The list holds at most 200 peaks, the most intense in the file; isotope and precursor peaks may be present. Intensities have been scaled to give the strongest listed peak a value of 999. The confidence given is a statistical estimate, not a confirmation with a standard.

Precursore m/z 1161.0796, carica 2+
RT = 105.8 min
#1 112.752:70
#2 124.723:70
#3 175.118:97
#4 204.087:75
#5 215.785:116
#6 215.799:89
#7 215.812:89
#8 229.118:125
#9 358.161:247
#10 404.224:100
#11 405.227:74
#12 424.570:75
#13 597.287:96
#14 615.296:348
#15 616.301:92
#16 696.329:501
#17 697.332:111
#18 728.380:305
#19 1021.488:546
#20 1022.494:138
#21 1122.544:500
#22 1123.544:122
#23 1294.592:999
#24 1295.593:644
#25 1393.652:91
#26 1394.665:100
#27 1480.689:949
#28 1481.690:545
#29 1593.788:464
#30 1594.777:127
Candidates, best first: {"IDEVTGLISVGDTPLDYETQR": "99%"}
Mods: none
Formula: C100H161N25O38
Calculated monoisotopic mass: 2320.1434 Da
Bonds covered: 12 of 20
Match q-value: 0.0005
From protein: Protocadherin fat-like protein (M1SUQ8)
Protein positions: 623-643
Protein's organism: Stylophora pistillata
Neutral mass: 2320.145 Da
Stretches of unproven order: I1-D2, V4-G6, G11-D12, P14-D16, Y17-E18, T19-Q20
Interpreted peaks:
* 175.12 = y(1)
* 229.12 = b(2)
* 358.16 = b(3)
* 404.22 = y(3)
* 597.29 = b(6)-H2O
* 615.30 = b(6)
* 616.30 = b(6) iso1
* 696.33 = y(5)
* 697.33 = y(5) iso1
* 728.38 = b(7)
* 1021.49 = y(8)
* 1022.49 = y(8) iso1
* 1122.54 = y(9)
* 1123.54 = y(9) iso1
* 1294.59 = y(11)
* 1295.59 = y(11) iso1
* 1393.65 = y(12)
* 1394.67 = y(12) iso1
* 1480.69 = y(13)
* 1481.69 = y(13) iso1
* 1593.79 = y(14)

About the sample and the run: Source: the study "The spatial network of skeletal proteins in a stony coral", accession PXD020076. Organism of origin: Stylophora pistillata. Sample conditions: material: skeleton (cleaned skeletal powder); treatment: BS3 cross-linking; extract: EDTA-soluble skeletal organic matrix. The enzyme used for digestion was trypsin. Source instrument: Q Exactive HF.